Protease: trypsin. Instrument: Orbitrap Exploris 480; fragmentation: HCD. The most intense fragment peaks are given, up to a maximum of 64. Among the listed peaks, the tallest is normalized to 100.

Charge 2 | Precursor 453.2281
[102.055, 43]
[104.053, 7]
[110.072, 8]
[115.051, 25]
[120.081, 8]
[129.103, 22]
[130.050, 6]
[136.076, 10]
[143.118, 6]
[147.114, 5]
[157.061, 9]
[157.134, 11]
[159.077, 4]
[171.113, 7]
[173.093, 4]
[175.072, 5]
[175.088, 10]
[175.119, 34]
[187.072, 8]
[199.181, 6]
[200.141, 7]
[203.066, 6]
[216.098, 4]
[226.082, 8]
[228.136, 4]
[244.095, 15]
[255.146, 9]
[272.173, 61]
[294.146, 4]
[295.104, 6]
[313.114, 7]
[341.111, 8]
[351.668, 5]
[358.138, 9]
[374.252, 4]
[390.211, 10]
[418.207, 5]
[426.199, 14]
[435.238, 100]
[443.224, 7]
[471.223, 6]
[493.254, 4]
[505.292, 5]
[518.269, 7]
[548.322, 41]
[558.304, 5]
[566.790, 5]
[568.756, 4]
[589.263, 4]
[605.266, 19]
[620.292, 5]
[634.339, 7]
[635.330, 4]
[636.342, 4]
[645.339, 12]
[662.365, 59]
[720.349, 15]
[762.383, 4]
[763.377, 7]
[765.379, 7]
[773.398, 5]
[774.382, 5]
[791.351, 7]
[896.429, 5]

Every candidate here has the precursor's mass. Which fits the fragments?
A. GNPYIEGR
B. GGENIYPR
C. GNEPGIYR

Option B, GGENIYPR.

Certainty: 99%
Identified fragments:
102.06 → Imm-E
115.05 → b2
136.08 → Imm-Y
159.08 → internal GE-CO
175.12 → y1
187.07 → internal GE
200.14 → internal NI-CO
216.10 → a3
226.08 → b3-H2O
228.14 → internal NI
244.10 → b3
255.15 → y2-NH3
272.17 → y2
341.11 → b4-NH3
358.14 → b4
418.21 → y3-NH3
435.24 → y3
443.22 → a5
471.22 → b5
548.32 → y4
645.34 → y5-NH3
662.37 → y5
773.40 → y6-H2O
774.38 → y6-NH3
Probably mixed in: SDEEMEEMAKR [z=3] - b2 203.07, y3 374.25, y4 505.29, y5 634.34, y6 763.38